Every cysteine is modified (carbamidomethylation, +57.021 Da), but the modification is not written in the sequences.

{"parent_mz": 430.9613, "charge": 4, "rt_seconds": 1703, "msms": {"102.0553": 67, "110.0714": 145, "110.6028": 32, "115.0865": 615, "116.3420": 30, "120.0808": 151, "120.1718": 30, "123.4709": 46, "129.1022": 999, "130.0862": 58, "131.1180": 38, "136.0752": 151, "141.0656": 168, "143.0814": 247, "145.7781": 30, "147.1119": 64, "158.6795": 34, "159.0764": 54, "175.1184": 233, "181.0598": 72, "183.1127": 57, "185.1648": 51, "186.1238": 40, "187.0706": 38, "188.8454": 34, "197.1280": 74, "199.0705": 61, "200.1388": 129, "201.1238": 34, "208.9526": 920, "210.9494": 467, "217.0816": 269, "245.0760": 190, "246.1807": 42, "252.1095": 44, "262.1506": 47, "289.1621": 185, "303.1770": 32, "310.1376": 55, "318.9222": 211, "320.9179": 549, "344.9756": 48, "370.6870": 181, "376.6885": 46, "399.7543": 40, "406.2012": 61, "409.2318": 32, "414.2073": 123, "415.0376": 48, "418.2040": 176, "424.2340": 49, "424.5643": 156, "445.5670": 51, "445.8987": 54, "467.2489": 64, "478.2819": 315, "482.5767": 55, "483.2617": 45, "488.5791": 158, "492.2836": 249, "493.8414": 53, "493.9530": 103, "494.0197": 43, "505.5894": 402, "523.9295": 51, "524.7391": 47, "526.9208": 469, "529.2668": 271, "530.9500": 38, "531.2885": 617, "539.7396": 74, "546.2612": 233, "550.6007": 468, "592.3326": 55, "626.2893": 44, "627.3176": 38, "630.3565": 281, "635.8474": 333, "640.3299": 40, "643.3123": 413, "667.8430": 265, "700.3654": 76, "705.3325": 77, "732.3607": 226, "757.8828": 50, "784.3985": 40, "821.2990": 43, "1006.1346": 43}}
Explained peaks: 531.29 = y4+, 115.09 = a2+, 526.92 = y13+++, 550.60 = y14+++, 643.31 = b12-H2O++, 635.85 = y11-CH4SO++, 630.36 = y5+, 667.84 = y11++, 143.08 = b2+, 175.12 = y1+, 732.36 = y12++, 289.16 = y2+, 418.20 = y3+, 488.58 = y12+++, 700.37 = y12-CH4SO++, 102.06 = imm E, 445.90 = y11+++ M+1, 445.57 = y11+++
Candidates:
1. AADESERGM(ox)KVIENR | 99%
Formula: C68H117N23O27S; Mass error: -2.8 ppm; Share of listed intensity explained: 36%; Observed mass: 1719.816 Da; Order taken from the database: S5-K10

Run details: The analysed material came from Homo sapiens. Conditions of this sample: clinical group: acute myeloid leukemia; method: Q Exactive LC-MS/MS. Proteins were proteolysed with trypsin. Fragmentation mode: HCD.